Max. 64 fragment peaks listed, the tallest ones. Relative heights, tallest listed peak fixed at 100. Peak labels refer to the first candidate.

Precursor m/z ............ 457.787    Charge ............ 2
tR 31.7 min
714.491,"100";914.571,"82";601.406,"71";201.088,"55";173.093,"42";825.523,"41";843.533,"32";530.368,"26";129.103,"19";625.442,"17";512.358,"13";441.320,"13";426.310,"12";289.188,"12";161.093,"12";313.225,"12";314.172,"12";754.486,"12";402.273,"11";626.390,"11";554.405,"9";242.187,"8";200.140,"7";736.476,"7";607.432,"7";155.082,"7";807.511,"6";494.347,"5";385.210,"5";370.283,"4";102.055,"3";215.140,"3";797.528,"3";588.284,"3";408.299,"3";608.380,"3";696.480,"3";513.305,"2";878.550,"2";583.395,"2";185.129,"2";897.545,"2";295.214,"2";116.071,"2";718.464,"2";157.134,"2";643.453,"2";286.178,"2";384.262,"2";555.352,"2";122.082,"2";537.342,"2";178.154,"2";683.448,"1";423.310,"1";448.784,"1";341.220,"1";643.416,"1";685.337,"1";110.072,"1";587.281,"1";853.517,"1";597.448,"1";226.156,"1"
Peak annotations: 714.491 y7; 914.571 parent; 601.406 y6; 201.088 b2; 173.093 a2; 825.523 b8; 843.533 y8; 530.368 y5; 441.320 internal AKLK; 426.310 internal IAKL; 289.188 y3; 161.093 y2; 313.225 internal IAK; 314.172 b3; 754.486 b7; 402.273 y4; 626.390 b6; 242.187 internal KL; 200.140 internal AK; 736.476 b7-H2O; 807.511 b8-H2O; 385.210 b4; 370.283 internal KLK; 102.055 immonium E; 797.528 a8; 608.380 b6-H2O; 513.305 b5; 185.129 internal IA; 157.134 internal IA-CO; 286.178 a3; 384.262 y4-H2O; 448.784 parent-H2O 2+
Top candidate: AEIAKLKAA
Conf.: very strong
Runners-up: none found
PTMs: none
Formula: C41H75N11O12
Calculated mass: 913.5597 Da
Taxon: Homo sapiens
Precursor neutral mass: 913.559 Da
Order not fixed by the main ion series: none

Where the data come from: The analysed material came from Homo sapiens. The sample: strain: HCT116; material: colon cancer cells. The workflow contained no protease digestion step. Spectrometer: Orbitrap Fusion Lumos.